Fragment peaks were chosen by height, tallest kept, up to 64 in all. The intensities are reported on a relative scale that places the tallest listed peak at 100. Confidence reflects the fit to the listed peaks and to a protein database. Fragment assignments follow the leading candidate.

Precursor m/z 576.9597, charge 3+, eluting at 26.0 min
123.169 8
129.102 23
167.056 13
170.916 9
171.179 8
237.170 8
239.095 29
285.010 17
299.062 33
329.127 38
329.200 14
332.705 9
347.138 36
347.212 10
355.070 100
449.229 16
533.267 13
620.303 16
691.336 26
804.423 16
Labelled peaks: 533.267 -> y5, 620.303 -> y6, 691.336 -> y7, 804.423 -> y8
Candidate sequences:
* KQAGSASASHLASPSSSR (uncertain)
Neutral mass: 1727.857 Da

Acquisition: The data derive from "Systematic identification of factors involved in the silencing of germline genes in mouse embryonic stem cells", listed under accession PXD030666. Sample source (organism): Mus musculus. Recorded for this sample: material: embryonic stem cells; genotype: Usp7 knockout; treatment: anti-USP7 immunoprecipitation; extract: USP7 immunoprecipitate. Protein cleavage by trypsin. Analysis was carried out on Q Exactive Plus.